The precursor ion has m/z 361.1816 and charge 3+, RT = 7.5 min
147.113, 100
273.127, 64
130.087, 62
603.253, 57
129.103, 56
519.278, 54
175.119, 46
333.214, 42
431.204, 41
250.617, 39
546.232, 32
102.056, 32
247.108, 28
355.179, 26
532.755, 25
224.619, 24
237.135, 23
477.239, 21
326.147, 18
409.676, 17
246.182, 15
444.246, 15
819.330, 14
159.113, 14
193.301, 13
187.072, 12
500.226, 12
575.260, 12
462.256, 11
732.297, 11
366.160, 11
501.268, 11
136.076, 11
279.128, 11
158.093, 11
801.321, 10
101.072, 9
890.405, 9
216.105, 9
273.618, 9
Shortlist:
1) QYRN(deam)GESVK: 99%
Calculated monoisotopic mass: 1080.5200 Da | Error: +2.8 ppm | Matched intensity: 74%
Interpreted peaks: 147.11 y1 +K, 246.18 y2 +V, 333.21 y3 +S, 462.26 y4 +E, 519.28 y5 +G, 477.24 y8 2+ +YRN(deam), 224.62 b3 2+ +QYR, 129.10 y1-H2O, 130.09 y1-NH3, 444.25 y4-H2O, 501.27 y5-H2O, 431.20 b3-NH3, 216.11 b3-NH3 2+, 546.23 b4-NH3, 273.13 b4-H2O 2+, 273.62 b4-NH3 2+, 603.25 b5-NH3, 732.30 b6-NH3, 366.16 b6-H2O 2+, 819.33 b7-NH3, 409.68 b7-H2O 2+, 101.07 a1, 355.18 prec-H2O 3+, 187.07 int(GE), 102.06 Imm-E, 136.08 Imm-Y

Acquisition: The sample was taken from Homo sapiens. The protease used was trypsin. Fragmentation | HCD.